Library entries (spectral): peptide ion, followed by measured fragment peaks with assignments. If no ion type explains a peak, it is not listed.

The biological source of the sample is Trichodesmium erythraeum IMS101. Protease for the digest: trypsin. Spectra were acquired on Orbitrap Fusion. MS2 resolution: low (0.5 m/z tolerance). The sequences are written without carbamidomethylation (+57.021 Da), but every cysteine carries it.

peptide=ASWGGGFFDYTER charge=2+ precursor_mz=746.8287
136.06 5 [imm(Y)]
175.03 15 [y1]
304.12 4 [y2]
327.11 8 [b3-H2O]
384.08 9 [b4-H2O]
388.07 5 [y3-NH3]
405.13 7 [y3]
550.14 4 [y4-H2O]
551.16 6 [y4-NH3]
568.17 49 [y4]
569.22 12 [y4 iso1]
665.14 6 [y5-H2O]
683.18 16 [y5]
684.25 5 [y5 iso1]
830.26 34 [y6]
831.28 16 [y6 iso1]
977.33 17 [y7]
978.31 8 [y7 iso1]
1034.36 24 [y8]
1035.37 11 [y8 iso1]
1091.34 47 [y9]
1092.38 19 [y9 iso1]
1148.40 100 [y10]
1334.49 6 [y11]
Assignment confidence: 99%

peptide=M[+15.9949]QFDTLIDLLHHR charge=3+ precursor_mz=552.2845
175.03 100 [y1]
225.02 41 [y3²⁺]
258.04 67 [b2-H2O]
395.11 40 [a3]
449.18 38 [y3]
562.24 50 [y4]
616.78 32 [y10²⁺]
790.33 78 [y6]
791.35 49 [y6 iso1]
903.47 32 [y7]
Assignment confidence: 95%